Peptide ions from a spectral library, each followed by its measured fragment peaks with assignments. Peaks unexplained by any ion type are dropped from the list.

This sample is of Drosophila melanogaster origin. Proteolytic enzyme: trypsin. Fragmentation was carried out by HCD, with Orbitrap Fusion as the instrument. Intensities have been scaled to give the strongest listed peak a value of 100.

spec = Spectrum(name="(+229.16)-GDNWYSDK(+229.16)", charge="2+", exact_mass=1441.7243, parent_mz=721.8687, data=[
    (136.076, 3, "imm(Y)"),
    (159.092, 3, "imm(W)"),
    (230.170, 100, "cleaved tag"),
    (259.197, 4, "a1"),
    (287.191, 9, "b1"),
    (376.275, 83, "y1"),
    (402.218, 58, "b2"),
    (488.267, 9, "a3"),
    (491.302, 13, "y2"),
    (499.235, 2, "b3-NH3"),
    (516.261, 38, "b3"),
    (560.324, 2, "y3-H2O"),
    (578.335, 34, "y3"),
    (674.346, 42, "a4"),
    (702.341, 36, "b4"),
    (712.864, 6, "p-H2O(2+)"),
    (713.358, 10, "p-NH3(2+)"),
    (741.398, 33, "y4"),
    (837.410, 17, "a5"),
    (865.405, 25, "b5"),
    (924.441, 4, "a6"),
    (927.478, 12, "y5"),
    (952.436, 9, "b6"),
    (1024.494, 3, "y6-NH3"),
    (1041.520, 18, "y6"),
    (1049.454, 3, "b7-H2O"),
    (1050.437, 4, "b7-NH3"),
    (1067.463, 38, "b7"),
    (1156.547, 3, "y7")
])
Conf.: 99%

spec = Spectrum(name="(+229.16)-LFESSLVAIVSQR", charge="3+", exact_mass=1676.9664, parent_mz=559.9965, data=[
    (120.081, 4, "imm(F)"),
    (143.118, 3, "internal VA-CO"),
    (157.134, 11, "internal AI-CO"),
    (158.092, 6, "y1-NH3"),
    (171.113, 5, "internal VA"),
    (175.119, 23, "y1"),
    (185.128, 6, "internal AI"),
    (185.165, 8, "internal LV-CO"),
    (213.160, 4, "internal LV"),
    (216.098, 9, "internal SQ"),
    (230.170, 13, "cleaved tag"),
    (284.197, 7, "internal LVA"),
    (286.151, 9, "y2-NH3"),
    (303.177, 8, "y2"),
    (315.259, 5, "a1"),
    (343.254, 16, "b1"),
    (373.182, 14, "y3-NH3"),
    (390.209, 38, "y3"),
    (472.251, 6, "y4-NH3"),
    (489.278, 71, "y4"),
    (490.322, 28, "b2"),
    (591.370, 4, "a3"),
    (602.362, 57, "y5"),
    (619.365, 26, "b3"),
    (673.399, 100, "y6"),
    (678.402, 3, "a4"),
    (688.386, 16, "b4-H2O"),
    (706.397, 24, "b4"),
    (765.434, 16, "a5"),
    (772.467, 34, "y7"),
    (775.418, 65, "b5-H2O"),
    (793.429, 90, "b5"),
    (878.518, 13, "a6"),
    (885.550, 3, "y8"),
    (886.553, 3, "y8+i"),
    (888.502, 17, "b6-H2O"),
    (906.513, 55, "b6"),
    (1005.582, 10, "b7"),
    (1076.618, 9, "b8")
])
Conf.: 99%

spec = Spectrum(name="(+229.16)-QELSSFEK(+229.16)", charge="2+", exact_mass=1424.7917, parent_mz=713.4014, data=[
    (230.171, 100, "cleaved tag"),
    (330.234, 22, "a1"),
    (358.229, 40, "b1"),
    (376.276, 48, "y1"),
    (459.278, 17, "a2"),
    (487.273, 61, "b2"),
    (505.320, 18, "y2"),
    (572.362, 9, "a3"),
    (600.357, 27, "b3"),
    (652.389, 15, "y3"),
    (659.395, 4, "a4"),
    (669.379, 3, "b4-H2O"),
    (687.390, 20, "b4"),
    (704.400, 8, "p-H2O(2+)"),
    (704.896, 9, "p-NH3(2+)"),
    (739.421, 19, "y4"),
    (746.427, 5, "a5"),
    (756.411, 6, "b5-H2O"),
    (774.422, 15, "b5"),
    (808.443, 2, "y5-H2O"),
    (826.454, 30, "y5"),
    (893.496, 6, "a6"),
    (903.481, 5, "b6-H2O"),
    (921.489, 8, "b6"),
    (939.538, 19, "y6"),
    (1022.539, 3, "a7"),
    (1050.529, 13, "b7"),
    (1068.579, 13, "y7")
])
Conf.: 99%